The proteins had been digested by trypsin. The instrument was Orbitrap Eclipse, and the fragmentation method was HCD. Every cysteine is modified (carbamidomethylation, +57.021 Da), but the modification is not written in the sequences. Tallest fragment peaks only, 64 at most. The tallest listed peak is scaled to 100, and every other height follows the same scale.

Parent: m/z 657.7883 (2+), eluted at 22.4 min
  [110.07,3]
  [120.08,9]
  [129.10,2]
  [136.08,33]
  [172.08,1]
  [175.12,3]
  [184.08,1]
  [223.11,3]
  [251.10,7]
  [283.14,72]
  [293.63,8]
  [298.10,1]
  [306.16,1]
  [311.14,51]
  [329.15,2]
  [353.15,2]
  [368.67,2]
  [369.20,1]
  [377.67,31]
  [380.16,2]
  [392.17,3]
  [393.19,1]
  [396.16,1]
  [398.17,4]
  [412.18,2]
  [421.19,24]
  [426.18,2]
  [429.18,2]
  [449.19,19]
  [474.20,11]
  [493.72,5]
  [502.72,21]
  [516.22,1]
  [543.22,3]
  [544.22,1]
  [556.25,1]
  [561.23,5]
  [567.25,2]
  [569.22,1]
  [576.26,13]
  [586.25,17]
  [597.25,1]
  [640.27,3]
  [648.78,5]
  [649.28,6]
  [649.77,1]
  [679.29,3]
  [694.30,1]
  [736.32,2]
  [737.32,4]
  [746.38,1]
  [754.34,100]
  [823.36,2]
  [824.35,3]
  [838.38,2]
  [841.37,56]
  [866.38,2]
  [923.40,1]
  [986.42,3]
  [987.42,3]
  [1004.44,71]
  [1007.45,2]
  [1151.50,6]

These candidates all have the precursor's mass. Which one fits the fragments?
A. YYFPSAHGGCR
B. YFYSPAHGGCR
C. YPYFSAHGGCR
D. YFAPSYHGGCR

B - YFYSPAHGGCR.

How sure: 99%
Explained peaks: y_7 at 754.34; a_2 at 283.14; y_9 at 1004.44; y_8 at 841.37; b_2 at 311.14; imm(Y) at 136.08; y_7 2+ at 377.67; y_8 2+ at 421.19; y_9 2+ at 502.72; y_4 at 449.19; y_5 at 586.25; y_10 2+ at 576.26; b_3 at 474.20; imm(F) at 120.08; y_5 2+ at 293.63; internal YS at 251.10; y_10 at 1151.50; prec-NH3 2+ at 649.28; prec-H2O 2+ at 648.78; y_9-H2O 2+ at 493.72; b_4 at 561.23; internal FYS at 398.17; y_7-NH3 at 737.32; y_1 at 175.12; y_9-NH3 at 987.42; internal YS-CO at 223.11; y_8-NH3 at 824.35; y_9-H2O at 986.42; imm(H) at 110.07; b_5-H2O at 640.27; y_3 at 392.17; b_4-H2O at 543.22; y_6 2+ at 329.15; y_10-H2O 2+ at 567.25; internal FYS-H2O at 380.16; y_8-H2O at 823.36; y_8-H2O 2+ at 412.18; b_7 at 866.38; internal PAH at 306.16; internal SPAH at 393.19; y_5-NH3 at 569.22; b_8 at 923.40